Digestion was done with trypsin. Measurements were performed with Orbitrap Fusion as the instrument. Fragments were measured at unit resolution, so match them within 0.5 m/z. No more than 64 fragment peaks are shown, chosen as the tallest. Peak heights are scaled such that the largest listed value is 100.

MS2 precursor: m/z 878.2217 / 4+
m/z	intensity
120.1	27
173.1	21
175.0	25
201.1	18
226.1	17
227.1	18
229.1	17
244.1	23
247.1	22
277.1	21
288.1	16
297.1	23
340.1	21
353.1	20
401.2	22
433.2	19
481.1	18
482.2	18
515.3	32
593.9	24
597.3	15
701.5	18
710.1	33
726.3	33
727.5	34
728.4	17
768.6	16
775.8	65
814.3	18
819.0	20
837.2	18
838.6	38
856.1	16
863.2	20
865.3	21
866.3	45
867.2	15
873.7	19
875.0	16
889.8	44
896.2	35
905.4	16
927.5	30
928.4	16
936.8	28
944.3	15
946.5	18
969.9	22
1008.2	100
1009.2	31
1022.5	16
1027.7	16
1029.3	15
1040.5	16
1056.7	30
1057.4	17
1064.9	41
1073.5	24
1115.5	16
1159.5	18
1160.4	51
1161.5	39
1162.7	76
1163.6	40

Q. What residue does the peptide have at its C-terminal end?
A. Arginine [R].

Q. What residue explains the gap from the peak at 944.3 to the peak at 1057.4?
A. Subtraction gives 113.1, which matches the residue mass of leucine or isoleucine (L/I) (113.1).

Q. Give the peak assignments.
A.
175.0,y1 +R
288.1,y2 +I
401.2,y3 +L
201.1,y3²⁺
515.3,y4 +N
701.5,y6 +AD
814.3,y7 +L
1022.5,y9 +AH
838.6,y15²⁺
1008.2,y18²⁺ +PNK
1064.9,y19²⁺ +L
710.1,y19³⁺
1162.7,y21²⁺ +PV
889.8,y24³⁺ +TLE
1027.7,y28³⁺
1056.7,y29³⁺ +S
244.1,b3 +VGS
944.3,b10
1057.4,b11 +L
1073.5,b21²⁺
226.1,b3-H2O
597.3,b7-H2O
1040.5,b11-NH3
927.5,y25³⁺ or b10-NH3

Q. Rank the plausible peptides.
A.
1. VGSVSGQDITLEPVLPNKPNVLDDAHLADNLIR 99%